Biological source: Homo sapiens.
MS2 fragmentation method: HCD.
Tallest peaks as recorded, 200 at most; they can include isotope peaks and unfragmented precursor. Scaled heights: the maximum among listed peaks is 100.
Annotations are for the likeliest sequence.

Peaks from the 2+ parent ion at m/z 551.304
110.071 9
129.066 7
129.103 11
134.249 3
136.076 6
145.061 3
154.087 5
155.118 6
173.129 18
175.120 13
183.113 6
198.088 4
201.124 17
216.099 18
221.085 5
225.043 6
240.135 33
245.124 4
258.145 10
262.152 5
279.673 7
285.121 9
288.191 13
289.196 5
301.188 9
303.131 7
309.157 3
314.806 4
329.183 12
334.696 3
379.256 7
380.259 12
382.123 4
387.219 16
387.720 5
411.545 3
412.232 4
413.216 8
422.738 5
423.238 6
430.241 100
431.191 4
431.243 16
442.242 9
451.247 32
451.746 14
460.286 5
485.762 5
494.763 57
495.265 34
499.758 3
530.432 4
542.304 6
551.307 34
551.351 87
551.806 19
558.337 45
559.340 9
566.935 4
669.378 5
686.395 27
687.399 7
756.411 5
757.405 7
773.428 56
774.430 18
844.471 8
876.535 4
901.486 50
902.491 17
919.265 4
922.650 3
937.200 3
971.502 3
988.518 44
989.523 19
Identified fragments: y4 430.241, y10^2+ 494.763, y7 773.428, y9 901.486, y5 558.337, y10 988.518, p^2+ 551.307, y10^2+ 13C 495.265, b3-H2O 240.135, y9^2+ 451.247, y6 686.395, p^2+ 13C 551.806, y10 13C 989.523, a2 173.129, y7 13C 774.430, SQ internal 216.099, y9 13C 902.491, b2 201.124, y4 13C 431.243, y7^2+ 387.219, y9^2+ 13C 451.746, y1 175.120, b4 329.183, b3 258.145, a4 301.188, y9-H2O^2+ 442.242, y5 13C 559.340, y8 844.471, y4-NH3 413.216, GA internal 129.066, y5^2+ 279.673, SGAS internal 303.131, y6 13C 687.399, b2-H2O 183.113, p-H2O^2+ 542.304, y8^2+ 422.738, y7^2+ 13C 387.720, y10-H2O^2+ 485.762, y2 262.152, SQ-H2O internal 198.088, y2-NH3 245.124, y4-H2O 412.232, SG internal 145.061, y10-NH3 971.502, y6-H2O^2+ 334.696
Best hit: LSGASQKPASR
ID confidence: secure
Not ruled out: none in contention
Chemical formula: C45H80N16O16; Monoisotopic mass: 1100.5938 Da; Share of listed intensity explained: 77%; Bonds covered: 9 of 10; Protein match: Pyruvate dehydrogenase E1 component subunit alpha, somatic form, mitochondrial (PDHA1, P08559); Residues: 12-22; Species: Homo sapiens; Precursor neutral mass: 1100.593 Da; Residues the ladder does not order: P8-A9